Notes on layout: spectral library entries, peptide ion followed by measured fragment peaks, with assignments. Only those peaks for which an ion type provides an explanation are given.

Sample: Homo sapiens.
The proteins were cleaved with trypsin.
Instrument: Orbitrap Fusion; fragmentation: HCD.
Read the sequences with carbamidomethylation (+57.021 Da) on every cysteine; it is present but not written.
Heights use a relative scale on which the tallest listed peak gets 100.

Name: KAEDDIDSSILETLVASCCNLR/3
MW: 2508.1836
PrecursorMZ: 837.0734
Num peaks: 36
175.120 13 y1
187.145 7 TL-CO internal
201.124 5 SI internal
215.139 9 TL internal
243.135 11 LE internal
288.203 5 y2
528.746 8 b10-H2O++
538.249 4 y9-NH3++
562.280 12 y4
594.293 7 b11++
594.791 8 b11++ 13C
658.816 5 b12++
659.317 6 b12++ 13C
672.319 7 b6
700.333 17 b13-H2O++
709.338 14 b13++
722.309 24 y5
756.869 6 b14-H2O++
787.351 9 b7
809.339 72 y6
862.369 5 y7-H2O
880.378 100 y7
943.393 14 b9-H2O
961.413 24 b9
979.447 84 y8
1056.480 14 b10-H2O
1074.492 54 b10
1092.531 16 y9
1187.575 20 b11
1193.582 15 y10
1304.603 6 y11-H2O
1316.620 7 b12
1317.633 7 b12 13C
1322.619 9 y11
1399.670 21 b13-H2O
1417.686 11 b13
Posterior probability: 0.99

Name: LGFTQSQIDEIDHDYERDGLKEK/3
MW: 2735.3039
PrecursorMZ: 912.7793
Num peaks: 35
216.099 14 QS internal
230.115 20 TQ internal
249.125 13 FT internal
318.183 24 b3
401.222 21 b4-H2O
419.230 24 b4
529.282 13 b5-H2O
547.290 15 b5
574.359 76 y5
689.394 15 y6
695.345 98 y11++
743.856 14 y12-H2O++
744.361 22 y12-H2O++ 13C
752.857 61 y12++
762.376 14 b7
809.403 22 y13++
865.418 18 y14-NH3++
873.925 25 y14++
922.429 19 y15-H2O++
931.440 59 y15++
978.982 17 y16-H2O++
987.979 52 y16++
1043.498 30 y17-NH3++
1052.015 21 y17++
1086.519 39 y18-H2O++
1095.527 100 y18++
1137.598 26 y9
1151.048 54 y19-NH3++
1159.556 22 y19++
1201.080 16 y20-H2O++
1210.086 39 y20++
1252.619 16 y10
1283.620 19 y21++
1389.686 60 y11
1504.712 31 y12
Posterior probability: 0.99